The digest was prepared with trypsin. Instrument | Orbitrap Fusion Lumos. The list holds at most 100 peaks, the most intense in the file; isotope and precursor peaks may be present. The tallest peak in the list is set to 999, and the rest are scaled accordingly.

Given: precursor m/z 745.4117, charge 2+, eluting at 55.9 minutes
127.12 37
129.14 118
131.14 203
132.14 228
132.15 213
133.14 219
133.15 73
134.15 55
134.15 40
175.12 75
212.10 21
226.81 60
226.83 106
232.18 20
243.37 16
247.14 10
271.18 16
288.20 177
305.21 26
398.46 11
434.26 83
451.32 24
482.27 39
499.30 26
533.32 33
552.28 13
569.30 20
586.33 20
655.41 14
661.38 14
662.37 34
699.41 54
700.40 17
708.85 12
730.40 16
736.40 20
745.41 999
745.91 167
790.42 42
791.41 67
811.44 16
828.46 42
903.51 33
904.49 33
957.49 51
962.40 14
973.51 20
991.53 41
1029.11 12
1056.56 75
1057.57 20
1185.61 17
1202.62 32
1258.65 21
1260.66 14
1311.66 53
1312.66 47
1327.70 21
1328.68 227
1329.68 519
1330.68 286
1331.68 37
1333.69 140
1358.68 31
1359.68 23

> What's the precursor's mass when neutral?
1488.809 Da, obtained as 2 × (m/z − 1.00728).

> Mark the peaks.
175.12 y1; 288.20 y2; 499.30 y4; 586.33 y5; 699.41 y6; 828.46 y7; 957.49 y8; 1056.56 y9; 434.26 b1; 533.32 b2; 662.37 b3; 791.41 b4; 904.49 b5; 991.53 b6; 1202.62 b8; 271.18 y2-NH3; 482.27 y4-NH3; 569.30 y5-NH3; 973.51 b6-H2O; 736.40 precursor-H2O++; 745.41 precursor++; 305.21 intact tag; 127.12 tag reporter; 129.14 tag reporter; 131.14 tag reporter; 132.14 tag reporter; 132.15 tag reporter; 133.14 tag reporter; 133.15 tag reporter; 134.15 tag reporter; 134.15 tag reporter; 745.91 precursor++ isotope; 1057.57 y9 isotope

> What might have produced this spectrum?
[+304.2071]-EVQ[+0.9840]EISPNLR, high, 99%

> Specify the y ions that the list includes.
y1, y2, y4, y5, y6, y7, y8 and y9.

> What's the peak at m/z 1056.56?
Peak m/z 1056.56 -> y9: the last 9 residues (VQEISPNLR), charge 1+.

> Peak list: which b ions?
b1, b2, b3, b4, b5, b6 and b8.

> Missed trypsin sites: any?
It has none.